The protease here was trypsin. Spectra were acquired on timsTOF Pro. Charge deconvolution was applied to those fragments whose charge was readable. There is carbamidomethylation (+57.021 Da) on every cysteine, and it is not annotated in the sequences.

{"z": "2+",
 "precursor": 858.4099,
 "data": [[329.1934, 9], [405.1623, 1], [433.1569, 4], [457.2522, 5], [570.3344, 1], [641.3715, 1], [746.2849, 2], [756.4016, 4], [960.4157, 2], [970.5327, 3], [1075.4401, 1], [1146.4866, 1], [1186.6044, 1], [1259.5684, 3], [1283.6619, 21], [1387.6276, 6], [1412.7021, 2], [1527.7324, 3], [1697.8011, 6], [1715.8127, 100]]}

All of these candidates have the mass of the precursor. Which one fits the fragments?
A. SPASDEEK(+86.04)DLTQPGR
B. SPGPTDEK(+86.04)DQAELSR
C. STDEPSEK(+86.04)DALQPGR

Option C. b and y ions with a match: 4 for A, 0 for B and 17 for C.

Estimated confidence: good, 90%
What each peak is: p at 1715.81 | y11 at 1283.66 | y3 at 329.19 | b12 at 1387.63 | y4 at 457.25 | b4 at 433.16 | y7 at 756.40 | y8 at 970.53 | b11 at 1259.57 | y13 at 1527.73 | y12 at 1412.70 | b8 at 960.42 | b7 at 746.28 | y5 at 570.33 | y10 at 1186.60 | y6 at 641.37 | b10 at 1146.49 | a4 at 405.16 | b9 at 1075.44